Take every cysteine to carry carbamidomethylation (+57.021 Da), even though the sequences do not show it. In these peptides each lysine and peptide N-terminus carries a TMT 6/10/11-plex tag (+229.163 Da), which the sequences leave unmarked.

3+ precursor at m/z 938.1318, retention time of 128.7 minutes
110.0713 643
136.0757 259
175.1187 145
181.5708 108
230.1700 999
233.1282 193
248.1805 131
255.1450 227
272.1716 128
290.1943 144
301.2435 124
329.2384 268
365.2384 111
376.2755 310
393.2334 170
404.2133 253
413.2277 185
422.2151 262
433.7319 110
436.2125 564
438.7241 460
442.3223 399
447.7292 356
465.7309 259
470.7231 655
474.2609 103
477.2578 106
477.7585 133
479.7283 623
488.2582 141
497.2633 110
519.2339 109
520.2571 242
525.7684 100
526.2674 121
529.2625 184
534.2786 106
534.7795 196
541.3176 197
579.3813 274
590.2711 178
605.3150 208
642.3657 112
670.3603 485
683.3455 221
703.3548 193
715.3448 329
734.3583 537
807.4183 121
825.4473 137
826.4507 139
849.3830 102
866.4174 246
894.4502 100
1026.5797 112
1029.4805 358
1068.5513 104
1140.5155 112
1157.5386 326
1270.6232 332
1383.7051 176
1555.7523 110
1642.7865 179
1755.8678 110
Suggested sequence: M(ox)VEEHSVLSGDILQYYLACSPR (almost certain)
Calculated monoisotopic mass: 2811.3774 Da
Share of listed intensity explained: 62%
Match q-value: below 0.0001
Taxon: Mus musculus
Residues whose order the peaks leave open: M1-E3, G10-D11, C19-S20
Peak annotations: 230.1700 = whole tag, 470.7231 = b6-H2O²⁺, 110.0713 = immonium H, 479.7283 = b6²⁺, 436.2125 = b5²⁺, 734.3583 = b4, 670.3603 = b4-CH4SO, 1029.4805 = y8, 1270.6232 = y10, 715.3448 = b11²⁺, 1157.5386 = y9, 136.0757 = immonium Y, 866.4174 = y7, 520.2571 = b7-H2O²⁺, 255.1450 = y2-NH3, 683.3455 = y11-H2O²⁺, 605.3150 = b3, 541.3176 = b3-CH4SO, 703.3548 = y6, 529.2625 = b7²⁺, 1642.7865 = y14, 590.2711 = y5, 1383.7051 = y11, 175.1187 = y1, 272.1716 = y2, 807.4183 = b5-CH4SO, 1140.5155 = y9-NH3, 1755.8678 = y15, 1555.7523 = y13, 519.2339 = y4, 849.3830 = y7-NH3, 894.4502 = b6-CH4SO

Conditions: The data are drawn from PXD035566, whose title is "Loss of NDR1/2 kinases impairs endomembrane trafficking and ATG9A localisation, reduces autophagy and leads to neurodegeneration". Sample species: Mus musculus. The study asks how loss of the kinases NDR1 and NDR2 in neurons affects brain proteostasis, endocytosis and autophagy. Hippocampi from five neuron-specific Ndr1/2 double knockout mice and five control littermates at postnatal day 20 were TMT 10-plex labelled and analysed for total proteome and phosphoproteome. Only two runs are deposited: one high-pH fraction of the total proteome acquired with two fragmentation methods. Conditions of this sample: strain: C57BL/6J background; material: hippocampus; time: postnatal day 20; extract: total proteome (phospho-enrichment flow-through), high-pH reversed-phase fraction; tmt mix: 5 control and 5 Ndr1/2 double knockout hippocampi; fraction: high-pH fraction 4. Digestion: trypsin. MS/MS on Orbitrap Eclipse, fragmentation by HCD.